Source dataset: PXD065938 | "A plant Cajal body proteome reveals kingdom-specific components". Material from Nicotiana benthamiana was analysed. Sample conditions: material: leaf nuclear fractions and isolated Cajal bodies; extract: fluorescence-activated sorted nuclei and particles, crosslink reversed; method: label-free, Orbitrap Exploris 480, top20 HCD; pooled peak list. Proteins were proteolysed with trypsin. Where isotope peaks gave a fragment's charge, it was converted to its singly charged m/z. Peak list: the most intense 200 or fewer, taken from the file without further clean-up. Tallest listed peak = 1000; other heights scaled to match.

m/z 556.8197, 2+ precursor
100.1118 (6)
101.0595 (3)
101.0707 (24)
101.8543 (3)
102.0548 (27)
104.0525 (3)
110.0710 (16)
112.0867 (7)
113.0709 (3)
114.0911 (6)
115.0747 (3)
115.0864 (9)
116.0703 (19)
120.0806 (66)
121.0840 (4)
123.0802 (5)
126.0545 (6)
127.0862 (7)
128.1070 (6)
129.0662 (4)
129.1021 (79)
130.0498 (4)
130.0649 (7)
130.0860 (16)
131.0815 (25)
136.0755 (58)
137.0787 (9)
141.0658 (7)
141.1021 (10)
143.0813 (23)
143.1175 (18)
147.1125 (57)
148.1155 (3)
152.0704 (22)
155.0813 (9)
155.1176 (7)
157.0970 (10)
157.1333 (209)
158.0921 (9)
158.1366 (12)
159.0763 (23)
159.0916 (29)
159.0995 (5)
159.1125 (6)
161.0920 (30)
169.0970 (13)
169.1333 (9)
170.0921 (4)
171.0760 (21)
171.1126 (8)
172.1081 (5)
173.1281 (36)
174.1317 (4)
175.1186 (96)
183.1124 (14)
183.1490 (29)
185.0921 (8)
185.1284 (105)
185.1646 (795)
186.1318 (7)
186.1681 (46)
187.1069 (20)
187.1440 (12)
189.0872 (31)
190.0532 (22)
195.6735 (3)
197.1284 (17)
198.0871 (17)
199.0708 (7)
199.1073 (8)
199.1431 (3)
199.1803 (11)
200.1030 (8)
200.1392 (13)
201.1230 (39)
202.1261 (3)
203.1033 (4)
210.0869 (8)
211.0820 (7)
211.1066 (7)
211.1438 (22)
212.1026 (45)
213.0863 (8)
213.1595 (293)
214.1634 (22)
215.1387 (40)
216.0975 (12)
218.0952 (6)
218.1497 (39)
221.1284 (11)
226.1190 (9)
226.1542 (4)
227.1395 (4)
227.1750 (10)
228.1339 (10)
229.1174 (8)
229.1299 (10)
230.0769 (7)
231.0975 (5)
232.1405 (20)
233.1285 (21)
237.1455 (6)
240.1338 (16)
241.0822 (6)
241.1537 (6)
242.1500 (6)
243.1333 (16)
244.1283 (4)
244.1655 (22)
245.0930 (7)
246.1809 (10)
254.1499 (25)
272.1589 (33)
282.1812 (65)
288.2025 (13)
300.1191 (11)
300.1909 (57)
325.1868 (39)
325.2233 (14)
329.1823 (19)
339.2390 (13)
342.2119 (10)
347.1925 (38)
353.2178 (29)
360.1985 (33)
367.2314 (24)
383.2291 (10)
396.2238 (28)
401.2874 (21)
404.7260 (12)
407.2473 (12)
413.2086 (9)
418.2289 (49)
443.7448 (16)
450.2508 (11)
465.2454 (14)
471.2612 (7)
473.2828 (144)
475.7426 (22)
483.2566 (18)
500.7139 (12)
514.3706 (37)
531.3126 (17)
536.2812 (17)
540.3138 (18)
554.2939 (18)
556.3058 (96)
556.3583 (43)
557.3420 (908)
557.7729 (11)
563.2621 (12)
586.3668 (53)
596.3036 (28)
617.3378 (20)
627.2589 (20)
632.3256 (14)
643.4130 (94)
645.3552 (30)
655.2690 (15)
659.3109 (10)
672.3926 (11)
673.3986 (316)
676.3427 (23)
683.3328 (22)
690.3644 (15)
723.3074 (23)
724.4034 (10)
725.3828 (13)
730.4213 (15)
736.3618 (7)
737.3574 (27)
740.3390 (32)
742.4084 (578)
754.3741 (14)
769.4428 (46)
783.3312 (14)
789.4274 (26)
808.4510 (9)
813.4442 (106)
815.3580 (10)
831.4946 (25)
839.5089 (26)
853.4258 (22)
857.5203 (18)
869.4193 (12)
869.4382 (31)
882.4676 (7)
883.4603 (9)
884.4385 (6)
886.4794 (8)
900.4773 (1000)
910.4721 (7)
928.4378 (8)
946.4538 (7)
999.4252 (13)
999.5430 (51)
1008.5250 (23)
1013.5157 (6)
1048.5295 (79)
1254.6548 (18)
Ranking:
1. LVSAPNLAEAK, 0.99
Theoretical neutral mass: 1111.6237 Da
Precursor mass error: +1.0 ppm
Matched intensity: 51%
Backbone bonds with an ion: 10 of 10
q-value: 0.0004
Protein: Uncharacterized protein LOC107792496 isoform X1 (LOC107792496, A0AC58SDY0)
Observed mass: 1111.625 Da
Annotated peaks:
102.0548,imm E
129.1021,y1-18
130.0860,y1-17
131.0815,int SA-28
141.0658,int SA-18
141.1021,int AP-28
147.1125,y1
148.1155,y1 iso1
157.1333,int LA-28
158.1366,int LA-28 iso1
159.0763,int SA
159.1125,int VS-28
169.0970,int AP
185.1284,int LA
185.1646,a2
186.1318,int LA iso1
186.1681,a2 iso1
187.1069,int VS
200.1392,y2-18
201.1230,y2-17
202.1261,y2-17 iso1
212.1026,int PN
213.1595,b2
214.1634,b2 iso1
218.1497,y2
228.1339,int NL
282.1812,b3-18
300.1909,b3
325.1868,int PNL
329.1823,y3-18
347.1925,y3
353.2178,b4-18
396.2238,int APNL
418.2289,y4
531.3126,y5
596.3036,int PNLAEA
645.3552,y6
724.4034,y7-18
725.3828,y7-17
742.4084,y7
813.4442,y8
882.4676,y9-18
900.4773,y9
999.5430,y10